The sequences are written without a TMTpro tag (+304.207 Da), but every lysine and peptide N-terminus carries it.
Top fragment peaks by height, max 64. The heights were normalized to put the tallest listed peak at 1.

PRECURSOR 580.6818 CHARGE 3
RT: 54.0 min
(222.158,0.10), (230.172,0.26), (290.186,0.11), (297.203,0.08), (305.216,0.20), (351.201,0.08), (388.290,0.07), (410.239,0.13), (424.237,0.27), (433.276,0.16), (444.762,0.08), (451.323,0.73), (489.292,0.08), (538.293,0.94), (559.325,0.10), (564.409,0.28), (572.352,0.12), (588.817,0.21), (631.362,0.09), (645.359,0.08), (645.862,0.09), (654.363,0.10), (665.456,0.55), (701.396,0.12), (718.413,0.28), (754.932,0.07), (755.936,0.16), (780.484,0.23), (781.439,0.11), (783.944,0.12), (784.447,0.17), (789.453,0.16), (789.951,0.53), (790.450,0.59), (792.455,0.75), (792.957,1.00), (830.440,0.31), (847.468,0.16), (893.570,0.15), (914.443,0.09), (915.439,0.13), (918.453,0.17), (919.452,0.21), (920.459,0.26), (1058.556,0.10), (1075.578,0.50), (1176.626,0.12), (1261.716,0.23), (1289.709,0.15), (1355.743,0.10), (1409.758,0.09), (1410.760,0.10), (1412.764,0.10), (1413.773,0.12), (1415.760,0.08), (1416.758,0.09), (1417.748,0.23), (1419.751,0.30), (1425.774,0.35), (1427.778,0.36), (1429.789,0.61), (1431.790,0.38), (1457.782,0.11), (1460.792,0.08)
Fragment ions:
m/z 451.323: y1
m/z 564.409: y2
m/z 665.456: y3
m/z 780.484: y4
m/z 893.570: y5
m/z 433.276: b1
m/z 847.468: b4
m/z 424.237: b4(2+)
m/z 1075.578: b6
m/z 538.293: b6(2+)
m/z 1176.626: b7
m/z 588.817: b7(2+)
m/z 1289.709: b8
m/z 645.359: b8(2+)
m/z 572.352: b2-17
m/z 701.396: b3-17
m/z 351.201: b3-17(2+)
m/z 830.440: b4-17
m/z 1058.556: b6-17
m/z 1261.716: a8
m/z 305.216: whole tag
m/z 645.862: b8(2+) 13C
Ranking:
  QREEIDTLK: secure
Elemental formula: C63[13C]14H132N16[15N]4O24 | Precursor error: +9.3 ppm | Bonds covered: 6 of 8 | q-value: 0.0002 | Source protein: Protein phosphatase 1 regulatory subunit 21 (Ppp1r21, Q3TDD9) | Position in protein: 759-767 | Taxon: Mus musculus | Residues whose order the peaks leave open: R2-E4

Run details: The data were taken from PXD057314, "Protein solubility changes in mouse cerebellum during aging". Origin (species): Mus musculus. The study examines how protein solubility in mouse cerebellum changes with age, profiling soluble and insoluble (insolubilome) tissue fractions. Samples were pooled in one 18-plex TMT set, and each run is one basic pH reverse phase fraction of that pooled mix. Sample conditions: run type: fraction series; material: cerebellum; fraction: 54. Digestion: trypsin. The measurements used Orbitrap Exploris 480 as the mass spectrometer and HCD for fragmentation.